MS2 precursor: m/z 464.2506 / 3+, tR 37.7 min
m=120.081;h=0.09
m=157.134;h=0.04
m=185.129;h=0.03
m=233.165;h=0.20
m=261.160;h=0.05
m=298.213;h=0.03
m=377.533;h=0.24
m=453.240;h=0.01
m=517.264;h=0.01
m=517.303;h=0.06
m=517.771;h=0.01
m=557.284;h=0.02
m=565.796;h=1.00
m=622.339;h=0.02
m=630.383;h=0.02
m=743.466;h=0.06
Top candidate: FLPQTWRTWR [probable]
Mods: none
Matched intensity: 87%
Stretches of unproven order: T5-R10
Peak labels:
m/z 120.081: imm F
m/z 233.165: a(2)
m/z 261.160: b(2)
m/z 377.533: y(8)+++
m/z 453.240: y(6)++
m/z 517.264: y(7)++
m/z 517.771: y(7)++ isotope
m/z 557.284: y(8)-NH3++
m/z 565.796: y(8)++
m/z 622.339: y(9)++

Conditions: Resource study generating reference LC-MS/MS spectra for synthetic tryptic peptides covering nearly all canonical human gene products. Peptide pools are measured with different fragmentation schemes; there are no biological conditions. Sample details: run type: standard. Fragmentation = HCD. No biological sample was used; the peptides were synthesised.